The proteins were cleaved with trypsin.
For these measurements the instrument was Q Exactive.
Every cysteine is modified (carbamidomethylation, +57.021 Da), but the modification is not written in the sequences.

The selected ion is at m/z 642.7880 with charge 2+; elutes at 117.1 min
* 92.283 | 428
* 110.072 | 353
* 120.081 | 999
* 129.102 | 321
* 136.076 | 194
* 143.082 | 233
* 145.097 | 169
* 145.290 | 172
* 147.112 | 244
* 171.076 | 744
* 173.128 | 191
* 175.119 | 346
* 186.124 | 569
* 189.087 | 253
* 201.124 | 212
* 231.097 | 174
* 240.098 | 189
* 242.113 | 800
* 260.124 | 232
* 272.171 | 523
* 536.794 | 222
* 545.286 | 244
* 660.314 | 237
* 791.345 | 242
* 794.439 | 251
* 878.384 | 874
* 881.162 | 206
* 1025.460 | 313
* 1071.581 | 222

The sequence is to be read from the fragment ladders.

The precursor m/z of 642.7880 at charge 2+ translates to a neutral mass of 1283.561 Da.

y ions in order from the C-terminus, measured from water plus a proton (19.018):
y1 175.119: +156.101 = R
y2 272.171: +97.052 = P
y4 545.286: +273.115 = possibly C(+57.02) + L/I, or S + W (order not shown)
y5 660.314: +115.028 = D
y6 791.345: +131.031 = M
y7 878.384: +87.039 = S
y8 1025.460: +147.076 = F
What is left from the last y ion to MH+: 259.11 = possibly C(+57.02) + V, or M + Q (order not shown)

In the b series, reading runs from the N-terminus and begins at a proton (1.007):
b2 189.087: +188.080 = possibly G + M, or S + T (order not shown)
b3 260.124: +71.037 = A

Together the steps give [gap 188.080]AFSMD[gap 273.115]PR, with each open stretch written as its mass.

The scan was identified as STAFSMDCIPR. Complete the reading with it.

188.080: ST, 188.080 by calculation
273.115: C(cam)I, 273.115 by calculation
Whole peptide: calculated 1283.564 Da, measured 1283.561.

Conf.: 0.99
Annotated peaks: 120.08: Imm-F, 878.38: y7, 242.11: b3-18, 171.08: b2-18, 272.17: y2, 175.12: y1, 1025.46: y8, 189.09: b2, 545.29: y4, 791.35: y6, 660.31: y5, 260.12: b3